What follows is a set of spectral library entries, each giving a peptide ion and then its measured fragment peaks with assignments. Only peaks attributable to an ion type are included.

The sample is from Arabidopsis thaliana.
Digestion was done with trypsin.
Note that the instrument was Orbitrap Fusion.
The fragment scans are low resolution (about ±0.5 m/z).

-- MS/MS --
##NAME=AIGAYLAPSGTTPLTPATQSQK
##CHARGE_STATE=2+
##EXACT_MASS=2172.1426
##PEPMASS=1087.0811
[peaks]
1513.8, 100 y15
1514.8, 58 y15 M+1
759.4, 42 y7
660.4, 40 b7
1070.6, 38 y10
476.2, 31 b5
1078.4, 27 precursor-H2O^2
589.3, 26 b6
1584.8, 25 y16
1071.6, 22 y10 M+1
1272.8, 22 y12
757.5, 22 b8 or y15^2
642.4, 14 b7-H2O
1329.8, 13 y13
1171.7, 11 y11
313.2, 10 b4
1585.7, 10 y16 M+1
661.4, 10 b7 M+1
760.5, 9 y7 M+1
185.2, 9 b2
448.3, 8 a5
Match confidence: almost certain

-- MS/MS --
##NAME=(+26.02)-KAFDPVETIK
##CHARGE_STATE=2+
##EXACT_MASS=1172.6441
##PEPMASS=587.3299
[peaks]
578.8, 100 precursor-H2O^2
686.4, 44 y6
488.4, 34 b4
147.3, 26 y1
948.5, 23 y8
155.2, 23 b1
129.2, 21 y1-H2O
1019.5, 16 y9
687.4, 15 y6 M+1
949.5, 13 y8 M+1
361.3, 13 y3
914.5, 12 b8
127.2, 11 a1
1020.5, 11 y9 M+1
260.3, 10 y2
226.3, 10 b2
489.3, 10 b4 M+1
813.4, 9 b7
458.0, 9 b8^2
471.3, 9 b4-NH3
896.5, 8 b8-H2O
915.5, 8 b8 M+1
1027.6, 7 b9
796.5, 6 b7-NH3
684.4, 6 b6
1028.6, 6 b9 M+1
667.5, 5 b6-NH3
Match confidence: highly likely